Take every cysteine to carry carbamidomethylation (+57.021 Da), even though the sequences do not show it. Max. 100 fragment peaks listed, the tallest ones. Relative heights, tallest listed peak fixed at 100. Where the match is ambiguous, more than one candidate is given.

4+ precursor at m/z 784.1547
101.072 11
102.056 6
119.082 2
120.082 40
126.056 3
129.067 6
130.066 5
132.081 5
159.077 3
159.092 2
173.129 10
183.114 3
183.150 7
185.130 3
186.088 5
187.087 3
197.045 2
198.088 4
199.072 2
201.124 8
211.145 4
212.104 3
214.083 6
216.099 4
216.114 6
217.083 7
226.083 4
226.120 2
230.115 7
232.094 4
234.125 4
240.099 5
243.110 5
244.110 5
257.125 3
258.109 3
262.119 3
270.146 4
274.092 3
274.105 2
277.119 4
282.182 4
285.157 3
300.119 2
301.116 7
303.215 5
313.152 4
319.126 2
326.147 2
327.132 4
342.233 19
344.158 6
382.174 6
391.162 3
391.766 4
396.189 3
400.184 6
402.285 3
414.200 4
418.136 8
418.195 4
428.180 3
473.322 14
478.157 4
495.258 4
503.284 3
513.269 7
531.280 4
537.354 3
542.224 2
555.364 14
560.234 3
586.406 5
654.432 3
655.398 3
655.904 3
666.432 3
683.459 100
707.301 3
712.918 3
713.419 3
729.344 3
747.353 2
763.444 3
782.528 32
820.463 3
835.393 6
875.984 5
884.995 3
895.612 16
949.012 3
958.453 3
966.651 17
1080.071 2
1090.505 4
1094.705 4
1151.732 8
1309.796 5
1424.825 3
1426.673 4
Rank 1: LSSGSVSETQNFEQNTDGTGQAIVPIAVRK
Est. probability: 99%
Could also be: none in contention
PTMs: none
Molecular formula: C132H217N39O49
Matched intensity: 77%
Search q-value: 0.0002
Protein match: C4a anaphylatoxin (LOC100059239, A0A9L0R7H5)
Observed mass: 3132.590 Da
Residues whose order the peaks leave open: L1-S2, S3-V6, S7-E8, T9-N11, E13-Q14, G18-T19, R29-K30
Interpreted peaks: imm Q (101.072) | imm E (102.056) | imm F (120.082) | GT internal (159.077) | a2 (173.129) | b2-18 (183.114) | PI-28 internal (183.150) | AI internal (185.130) | GQ internal (186.088) | NT-18 internal (198.088) | SE-18 internal (199.072) | b2 (201.124) | PI internal (211.145) | TQ-18 internal (212.104) | SSG-18 internal (214.083) | NT internal (216.099) | SE internal (217.083) | TQ internal (230.115) | SSG internal (232.094) | NF-28 internal (234.125) | EQ-18 internal (240.099) | QN internal (243.110) | GQA internal (257.125) | EQ internal (258.109) | NF internal (262.119) | b3-18 (270.146) | TDG internal (274.105) | FE internal (277.119) | PIA internal (282.182) | y2 (303.215) | SSGS internal (319.126) | TQN-18 internal (326.147) | y6^2+ (342.233) | TQN internal (344.158) | NFE internal (391.162) | y7^2+ (391.766) | y3 (402.285) | b5-18 (414.200) | y4 (473.322) | a6 (503.284) | b6-18 (513.269) | b6 (531.280) | PIAVR internal (537.354) | y5 (586.406) | y13^2+ (655.398) | y13^2+ isotope (655.904) | y6-17 (666.432) | y6 (683.459) | y14^2+ (712.918) | y14^2+ isotope (713.419) | b8-18 (729.344) | b8 (747.353) | y15^2+ (763.444) | y7 (782.528) | y16^2+ (820.463) | y17-17^2+ (875.984) | y8 (895.612) | y18^2+ (949.012) | b10-18 (958.453) | y9 (966.651) | b11 (1090.505) | y10 (1094.705) | y11 (1151.732) | y13 (1309.796) | y14 (1424.825)

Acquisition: Sample organism: Equus caballus. Conditions of this sample: material: synovial fluid; extract: ProteoMiner depleted. Proteins were cut into peptides with trypsin. The experiment used Q Exactive as its mass spectrometer.